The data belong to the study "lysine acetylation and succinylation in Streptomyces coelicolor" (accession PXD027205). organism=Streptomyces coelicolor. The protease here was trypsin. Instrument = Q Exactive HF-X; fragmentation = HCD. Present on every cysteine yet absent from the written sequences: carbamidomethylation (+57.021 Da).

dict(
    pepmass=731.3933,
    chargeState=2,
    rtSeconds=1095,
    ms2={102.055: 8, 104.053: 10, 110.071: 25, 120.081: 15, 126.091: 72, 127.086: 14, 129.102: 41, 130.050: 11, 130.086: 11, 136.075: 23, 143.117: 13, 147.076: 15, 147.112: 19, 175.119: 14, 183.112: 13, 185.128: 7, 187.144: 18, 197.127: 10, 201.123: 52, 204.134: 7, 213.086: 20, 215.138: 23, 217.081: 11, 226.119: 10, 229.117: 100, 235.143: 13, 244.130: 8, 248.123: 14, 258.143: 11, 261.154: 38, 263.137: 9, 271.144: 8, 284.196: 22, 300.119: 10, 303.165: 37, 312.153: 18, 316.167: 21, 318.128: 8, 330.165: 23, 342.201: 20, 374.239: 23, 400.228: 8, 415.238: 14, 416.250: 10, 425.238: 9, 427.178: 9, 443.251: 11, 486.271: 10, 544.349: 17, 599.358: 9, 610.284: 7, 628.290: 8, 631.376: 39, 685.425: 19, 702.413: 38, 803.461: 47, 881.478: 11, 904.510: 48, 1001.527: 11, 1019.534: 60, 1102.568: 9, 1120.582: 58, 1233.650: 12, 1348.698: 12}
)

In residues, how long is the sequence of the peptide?
13 residues long.

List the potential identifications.
IDLTDTTASK[+42.0106]INK - firm

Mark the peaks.
147.112 y1 +K, 261.154 y2 +N, 374.239 y3 +I, 544.349 y4 +K[+42.0106], 631.376 y5 +S, 702.413 y6 +A, 803.461 y7 +T, 904.510 y8 +T, 1019.534 y9 +D, 1120.582 y10 +T, 1348.698 y12 +DL, 229.117 b2 +ID, 342.201 b3 +L, 443.251 b4 +T, 129.102 y1-H2O, 130.086 y1-NH3, 244.130 y2-NH3, 1001.527 y9-H2O, 1102.568 y10-H2O, 425.238 b4-H2O, 201.123 a2, 187.144 LT-CO internal, 197.127 LT-H2O internal, 215.138 LT internal, 217.081 TD internal, 258.143 SK[+42.0106] internal, 284.196 K[+42.0106]I internal, 300.119 TDT-H2O internal, 312.153 DLT-H2O internal, 318.128 TDT internal, 330.165 DLT internal, 126.091 K(ac)-NH3 immonium, 143.117 K(ac) immonium